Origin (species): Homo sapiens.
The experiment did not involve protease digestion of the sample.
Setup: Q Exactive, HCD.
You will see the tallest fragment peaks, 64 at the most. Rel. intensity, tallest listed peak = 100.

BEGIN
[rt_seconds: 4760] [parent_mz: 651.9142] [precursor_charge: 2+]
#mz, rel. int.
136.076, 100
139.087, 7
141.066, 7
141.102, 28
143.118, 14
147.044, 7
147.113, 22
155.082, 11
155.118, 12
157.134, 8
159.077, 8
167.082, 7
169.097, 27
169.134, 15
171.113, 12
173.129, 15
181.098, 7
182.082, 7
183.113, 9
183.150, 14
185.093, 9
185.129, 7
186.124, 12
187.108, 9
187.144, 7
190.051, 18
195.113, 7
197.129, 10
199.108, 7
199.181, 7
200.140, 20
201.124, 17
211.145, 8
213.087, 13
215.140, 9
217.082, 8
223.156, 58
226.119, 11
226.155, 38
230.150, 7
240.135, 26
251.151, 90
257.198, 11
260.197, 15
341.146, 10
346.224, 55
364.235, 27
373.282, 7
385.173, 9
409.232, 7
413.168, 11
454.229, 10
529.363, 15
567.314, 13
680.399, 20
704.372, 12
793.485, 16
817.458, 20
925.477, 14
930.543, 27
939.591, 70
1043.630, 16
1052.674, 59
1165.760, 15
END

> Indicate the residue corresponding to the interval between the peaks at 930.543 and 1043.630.
The residue mass of leucine or isoleucine (L/I) is 113.084, which matches the gap of 113.087.

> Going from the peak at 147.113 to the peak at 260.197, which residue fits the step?
For a gap of 113.084, the match is leucine or isoleucine (L/I), with residue mass 113.084.

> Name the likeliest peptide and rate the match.
- HLLPQDLLLLK | high

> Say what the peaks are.
251.151 b2, 939.591 y8, 1052.674 y9, 223.156 a2, 346.224 b3-H2O, 364.235 b3, 930.543 b8, 147.113 y1, 680.399 internal PQDLLL, 817.458 b7, 1043.630 b9, 260.197 y2, 1165.760 y10, 183.150 internal LP-CO, 567.314 internal PQDLL, 704.372 b6, 226.119 internal PQ, 341.146 internal PQD, 454.229 internal LPQD, 211.145 internal LP, 409.232 b7²⁺, 373.282 y3

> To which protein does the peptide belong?
Glycerol-3-phosphate acyltransferase 2, mitochondrial (GPAT2, Q6NUI2), residues 596 to 606.

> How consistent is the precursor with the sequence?
Calculated m/z: 651.9108; error: +5.2 ppm.

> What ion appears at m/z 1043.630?
m/z 1043.630 is due to b9, that is, the first 9 residues (HLLPQDLLL), charge 1+.